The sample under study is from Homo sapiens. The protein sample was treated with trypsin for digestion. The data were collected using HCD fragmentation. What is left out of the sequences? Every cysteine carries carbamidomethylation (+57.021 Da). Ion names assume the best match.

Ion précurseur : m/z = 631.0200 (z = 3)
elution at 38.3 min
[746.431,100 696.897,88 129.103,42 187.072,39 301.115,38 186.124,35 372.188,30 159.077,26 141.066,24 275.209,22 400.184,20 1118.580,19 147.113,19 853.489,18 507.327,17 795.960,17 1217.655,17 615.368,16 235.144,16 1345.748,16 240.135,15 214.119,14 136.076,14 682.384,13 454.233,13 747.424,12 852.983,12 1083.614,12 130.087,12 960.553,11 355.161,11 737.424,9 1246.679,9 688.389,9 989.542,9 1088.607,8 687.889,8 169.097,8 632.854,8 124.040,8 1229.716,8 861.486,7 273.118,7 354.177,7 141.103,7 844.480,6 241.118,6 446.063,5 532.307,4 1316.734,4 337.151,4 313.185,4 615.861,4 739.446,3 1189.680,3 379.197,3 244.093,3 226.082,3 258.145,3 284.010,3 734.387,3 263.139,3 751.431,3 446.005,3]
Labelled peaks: y1 +K at 147.113 | y2 +K at 275.209 | y4 +QE at 532.307 | y8 2+ at 507.327 | y10 +SE at 1229.716 | y10 2+ at 615.368 | y11 2+ +Y at 696.897 | y12 2+ +V at 746.431 | y13 2+ +V at 795.960 | y14 2+ +N at 852.983 | b2 +GE at 187.072 | b3 +N at 301.115 | b4 +V at 400.184 | y1-H2O at 129.103 | y1-NH3 at 130.087 | y4-NH3 2+ at 258.145 | y11-H2O 2+ at 687.889 | y11-NH3 2+ at 688.389 | y12-H2O 2+ at 737.424 | y14-NH3 2+ at 844.480 | a2 at 159.077 | a3 at 273.118 | a4 at 372.188 | int. NV-CO at 186.124 | int. NV at 214.119 | int. EN-H2O at 226.082 | int. VY-CO at 235.144 | int. EN at 244.093 | int. VY at 263.139 | int. NVV at 313.185 | imm. Y at 136.076 | y14 2+ M+1 at 853.489
Likeliest peptide: GENVVYSEVRIIQEKK (probable, 90%)
Modified residues: none
Formula: C83H139N23O27
Monoisotopic mass: 1890.0211 Da
Mass error: +9.0 ppm
Matched intensity: 70%
Protein: Fc receptor-like protein 5 (FCRL5, Q96RD9)
Location: 919-934
Taxon: Homo sapiens
Observed mass: 1890.038 Da